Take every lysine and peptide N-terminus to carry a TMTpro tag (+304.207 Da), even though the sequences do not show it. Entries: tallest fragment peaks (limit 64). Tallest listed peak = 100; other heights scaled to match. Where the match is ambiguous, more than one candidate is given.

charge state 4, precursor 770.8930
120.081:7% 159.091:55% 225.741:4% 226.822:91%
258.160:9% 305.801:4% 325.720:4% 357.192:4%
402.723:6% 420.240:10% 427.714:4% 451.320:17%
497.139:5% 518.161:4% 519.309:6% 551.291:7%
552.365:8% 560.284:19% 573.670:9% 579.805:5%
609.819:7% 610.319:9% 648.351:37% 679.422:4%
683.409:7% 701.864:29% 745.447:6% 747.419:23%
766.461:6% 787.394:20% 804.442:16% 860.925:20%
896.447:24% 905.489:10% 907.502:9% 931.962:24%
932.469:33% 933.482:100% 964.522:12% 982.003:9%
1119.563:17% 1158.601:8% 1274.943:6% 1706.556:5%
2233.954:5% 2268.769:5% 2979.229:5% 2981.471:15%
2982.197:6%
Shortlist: {"DVEVGEWVAAFGNPFGHGHSMTK": 0.99}
Formula: C127[13C]14H208N32[15N]4O39S | Precursor error: -1.4 ppm | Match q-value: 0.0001 | Protein's organism: Bdellovibrio bacteriovorus | Neutral mass: 3079.543 Da
Fragment matches:
| m/z | ion |
|---|---|
| 451.32 | y1 |
| 552.37 | y2 |
| 683.41 | y3 |
| 907.50 | y5 |
| 964.52 | y6 |
| 551.29 | y7 2+ |
| 1158.60 | y8 |
| 579.81 | y8 2+ |
| 701.86 | y10 2+ |
| 787.39 | y12 2+ |
| 860.93 | y13 2+ |
| 896.45 | y14 2+ |
| 931.96 | y15 2+ |
| 420.24 | b1 |
| 519.31 | b2 |
| 648.35 | b3 |
| 747.42 | b4 |
| 804.44 | b5 |
| 933.48 | b6 |
| 1119.56 | b7 |
| 905.49 | a6 |
| 357.19 | internal WVA |
| 120.08 | F immonium |
| 159.09 | W immonium |
| 932.47 | y15 2+ 13C |

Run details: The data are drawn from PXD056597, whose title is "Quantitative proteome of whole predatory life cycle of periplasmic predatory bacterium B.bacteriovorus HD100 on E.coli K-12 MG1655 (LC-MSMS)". The sample derives from Bdellovibrio bacteriovorus HD100. Sample conditions: strain: HD100 and K-12 MG1655; material: cell pellet; genotype: wild type; medium: Ca/HEPES buffer. Protein cleavage by trypsin. The data come from Orbitrap Fusion Lumos.